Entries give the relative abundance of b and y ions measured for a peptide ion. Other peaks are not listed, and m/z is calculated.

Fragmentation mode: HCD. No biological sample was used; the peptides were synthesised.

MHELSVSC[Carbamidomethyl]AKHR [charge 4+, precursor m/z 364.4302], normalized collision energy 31
175.1190=370 <y1> | 256.1586=30 <y4 2+> | 269.1067=540 <b2>
299.6363=30 <b5 2+> | 312.1779=300 <y2> | 336.1739=260 <y5 2+>
379.6899=1000 <y6 2+> | 398.1493=620 <b3> | 429.2242=210 <y7 2+>
440.2728=240 <y3> | 441.8911=20 <y11 3+> | 472.7402=90 <y8 2+>
511.2333=110 <b4> | 511.3099=500 <y4> | 598.2654=100 <b5>
671.3406=140 <y5> | 758.3726=230 <y6> | 944.4731=10 <y8>

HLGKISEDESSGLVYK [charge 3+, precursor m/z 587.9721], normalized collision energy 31
147.1128=490 <y1> | 251.1503=630 <b2> | 275.1790=40 <b5 2+>
308.1717=30 <b3> | 310.1761=1000 <y2> | 318.6950=20 <b6 2+>
383.2163=70 <b7 2+> | 409.2445=180 <y3> | 436.2667=160 <b4>
440.7298=270 <b8 2+> | 505.2511=50 <b9 2+> | 548.7671=80 <b10 2+>
549.3508=50 <b5> | 579.3501=170 <y5> | 620.7938=320 <b12 2+>
636.3828=40 <b6> | 666.3821=320 <y6> | 677.3359=240 <b13 2+>
726.8701=140 <b14 2+> | 727.8723=30 <y13 2+> | 753.4141=670 <y7>
756.3831=340 <y14 2+> | 765.4254=100 <b7> | 812.9250=280 <y15 2+>
882.4567=360 <y8> | 997.4836=390 <y9> | 1009.4949=40 <b9>
1126.5262=110 <y10> | 1213.5583=240 <y11> | 1240.5804=110 <b12>
1326.6423=110 <y12> | 1353.6644=40 <b13>

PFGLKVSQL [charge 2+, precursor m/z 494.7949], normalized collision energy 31
132.1019=320 <y1> | 245.1284=510 <b2> | 260.1605=80 <y2>
302.1499=400 <b3> | 347.1925=100 <y3> | 365.2183=60 <b7 2+>
415.2340=290 <b4> | 429.2476=80 <b8 2+> | 446.2686=260 <y8 2+>
543.3289=190 <b5> | 574.3559=310 <y5> | 642.3973=120 <b6>
687.4399=110 <y6> | 729.4294=110 <b7> | 744.4614=1000 <y7>
857.4880=150 <b8> | 891.5298=910 <y8>

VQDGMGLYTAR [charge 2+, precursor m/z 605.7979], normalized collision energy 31
175.1190=80 <y1> | 228.1343=280 <b2> | 246.1561=40 <y2>
343.1612=70 <b3> | 347.2037=90 <y3> | 400.1827=20 <b4>
510.2671=200 <y4> | 556.2637=10 <y10 2+> | 623.3511=70 <y5>
680.3726=460 <y6> | 811.4131=90 <y7> | 868.4346=420 <y8>
965.4397=30 <b9> | 983.4615=1000 <y9> | 1111.5200=50 <y10>

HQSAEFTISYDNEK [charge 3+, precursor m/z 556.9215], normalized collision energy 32
147.1128=150 <y1> | 266.1248=140 <b2> | 276.1554=30 <y2>
350.6561=10 <b6 2+> | 353.1568=30 <b3> | 390.1983=120 <y3>
401.1799=80 <b7 2+> | 424.1939=90 <b4> | 505.2253=190 <y4>
553.2365=470 <b5> | 668.2886=300 <y5> | 700.3049=320 <b6>
755.3206=1000 <y6> | 801.3526=240 <b7> | 868.4047=240 <y7>
914.4366=10 <b8> | 969.4524=80 <y8> | 1164.5320=20 <b10>

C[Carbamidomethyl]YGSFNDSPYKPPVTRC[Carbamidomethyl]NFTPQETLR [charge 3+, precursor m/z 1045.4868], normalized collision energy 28
175.1190=47 <y1> | 324.1013=47 <b2> | 381.1227=70 <b3>
468.1548=47 <b4> | 743.4046=47 <y6> | 844.2930=47 <b7>
859.9358=47 <y14 2+> | 908.4622=1000 <y15 2+> | 931.3251=23 <b8>
972.5096=47 <y16 2+> | 1054.0413=23 <y17 2+> | 1102.5676=349 <y18 2+>
1146.0837=326 <y19 2+> | 1203.5972=93 <y20 2+> | 1260.6187=116 <y21 2+>
1334.1528=70 <y22 2+> | 1377.6688=23 <y23 2+>

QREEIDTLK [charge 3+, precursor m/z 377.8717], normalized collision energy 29
143.0871=20 <b2 2+> | 147.1128=720 <y1> | 181.1259=20 <y3 2+>
238.6394=20 <y4 2+> | 260.1969=370 <y2> | 272.1297=80 <b4 2+>
285.1670=70 <b2> | 295.1814=20 <y5 2+> | 361.2445=450 <y3>
414.2096=100 <b3> | 476.2715=1000 <y4> | 493.2511=20 <b8 2+>
502.2746=90 <y8 2+> | 543.2521=870 <b4> | 589.3555=170 <y5>
656.3362=50 <b5> | 718.3981=20 <y6> | 771.3632=60 <b6>
847.4407=20 <y7> | 872.4108=20 <b7>

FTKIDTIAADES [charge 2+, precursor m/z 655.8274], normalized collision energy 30
106.0499=324 <y1> | 235.0925=541 <y2> | 249.1234=324 <b2>
350.1194=378 <y3> | 353.6921=54 <b6 2+> | 377.2183=270 <b3>
410.2342=189 <b7 2+> | 421.1565=162 <y4> | 445.7527=567 <b8 2+>
481.2713=135 <b9 2+> | 490.3024=432 <b4> | 492.1936=270 <y5>
538.7848=324 <b10 2+> | 603.3060=162 <b11 2+> | 605.3293=406 <b5>
706.3770=676 <b6> | 819.4611=1000 <b7> | 890.4982=595 <b8>
961.5353=324 <b9> | 1062.5314=108 <y10> | 1076.5623=595 <b10>
1163.5790=27 <y11>

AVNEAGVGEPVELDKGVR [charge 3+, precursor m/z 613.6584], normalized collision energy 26
171.1128=150 <b2> | 175.1190=10 <y1> | 285.1557=120 <b3>
331.2088=20 <y3> | 414.1983=130 <b4> | 459.3038=70 <y4>
485.2354=60 <b5> | 506.7929=350 <y9 2+> | 542.2569=30 <b6>
571.3142=40 <y10 2+> | 574.3307=20 <y5> | 599.8250=630 <y11 2+>
641.3253=20 <b7> | 649.3591=170 <y12 2+> | 677.8699=1000 <y13 2+>
687.4148=40 <y6> | 713.3884=880 <y14 2+> | 777.9097=230 <y15 2+>
783.3939=50 <b16 2+> | 816.4574=50 <y7> | 834.9312=710 <y16 2+>
915.5258=20 <y8> | 1012.5786=310 <y9> | 1141.6212=20 <y10>
1198.6426=90 <y11> | 1354.7325=20 <y13>

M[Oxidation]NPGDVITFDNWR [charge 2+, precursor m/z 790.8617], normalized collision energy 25
175.1190=50 <y1> | 262.0856=590 <b2> | 359.1384=30 <b3>
361.1983=20 <y2> | 416.1598=30 <b4> | 475.2412=90 <y3>
476.2378=20 <y7 2+> | 531.1868=120 <b5> | 590.2681=100 <y4>
630.2552=210 <b6> | 660.3226=1000 <y11 2+> | 717.3441=40 <y12 2+>
737.3365=180 <y5> | 743.3392=110 <b7> | 838.3842=540 <y6>
844.3869=40 <b8> | 951.4683=540 <y7> | 991.4553=20 <b9>
1050.5367=220 <y8> | 1165.5636=110 <y9> | 1222.5851=130 <y10>
1319.6378=820 <y11> | 1433.6808=20 <y12>

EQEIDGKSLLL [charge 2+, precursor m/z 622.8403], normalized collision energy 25
132.1019=480 <y1> | 245.1860=510 <y2> | 258.1085=390 <b2>
387.1510=300 <b3> | 500.2351=100 <b4> | 500.7509=70 <b9 2+>
557.2930=160 <b10 2+> | 615.2620=50 <b5> | 630.4185=370 <y6>
745.4454=1000 <y7> | 858.5295=560 <y8> | 887.4105=60 <b8>
987.5721=700 <y9> | 1000.4946=340 <b9> | 1113.5786=110 <b10>